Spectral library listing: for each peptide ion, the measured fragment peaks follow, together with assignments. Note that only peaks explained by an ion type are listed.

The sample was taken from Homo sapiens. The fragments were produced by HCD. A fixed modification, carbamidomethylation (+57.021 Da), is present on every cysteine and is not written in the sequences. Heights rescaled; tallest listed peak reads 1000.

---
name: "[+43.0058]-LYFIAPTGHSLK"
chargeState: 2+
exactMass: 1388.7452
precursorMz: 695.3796
Mz: [110.07, 120.08, 129.10, 130.09, 136.08, 147.11, 157.10, 167.09, 195.09, 225.10, 233.16, 261.16, 282.12, 283.14, 292.16, 311.14, 320.16, 332.20, 338.18, 347.23, 370.21, 393.19, 405.73, 424.22, 439.23, 466.28, 467.23, 480.22, 484.29, 541.31, 580.31, 593.30, 624.35, 642.36, 721.40, 739.41, 792.43, 793.42, 810.44, 905.52, 906.51, 923.53, 1052.58, 1070.59, 1233.67]
intensity: [48, 190, 227, 18, 1000, 37, 282, 13, 12, 19, 116, 70, 13, 116, 35, 115, 875, 24, 12, 52, 46, 59, 23, 59, 34, 17, 245, 51, 53, 73, 22, 52, 16, 55, 74, 467, 64, 29, 406, 16, 12, 159, 12, 80, 16]
label: ["Imm-H", "Imm-F", "a1", "y1-NH3", "Imm-Y", "y1", "b1", "internal-GH-CO", "internal-GH", "internal-HS", "internal-FI-CO", "internal-FI", "internal-GHS", "internal-YF-CO", "a2", "internal-YF", "b2", "internal-FIA", "internal-HSL", "y3", "y7^2+", "internal-PTGH", "y8^2+", "internal-YFI", "a3", "y4-H2O", "b3", "internal-PTGHS", "y4", "y5", "b4", "internal-PTGHSL", "y6-H2O", "y6", "y7-H2O", "y7", "y8-H2O", "y8-NH3", "y8", "y9-H2O", "y9-NH3", "y9", "y10-H2O", "y10", "y11"]
Reliability: 99%

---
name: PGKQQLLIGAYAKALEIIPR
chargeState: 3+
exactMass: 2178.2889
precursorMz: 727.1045
Mz: [136.08, 175.12, 186.12, 200.14, 255.15, 272.17, 283.18, 498.34, 627.38, 651.38, 651.89, 721.43, 740.47, 764.46, 811.50, 821.01, 885.04, 939.60, 1010.64, 1301.78]
intensity: [234, 113, 497, 144, 207, 210, 244, 254, 619, 247, 268, 222, 664, 164, 1000, 242, 166, 546, 486, 269]
label: ["Imm-Y", "y1", "internal-GK", "internal-AK", "y2-NH3", "y2", "b3", "y4", "y5", "y12^2+", "y12^2+ iso1", "precursor-NH3^3+", "y6", "y14^2+", "y7", "y15^2+", "y16^2+", "y8", "y9", "y12"]
Reliability: 99%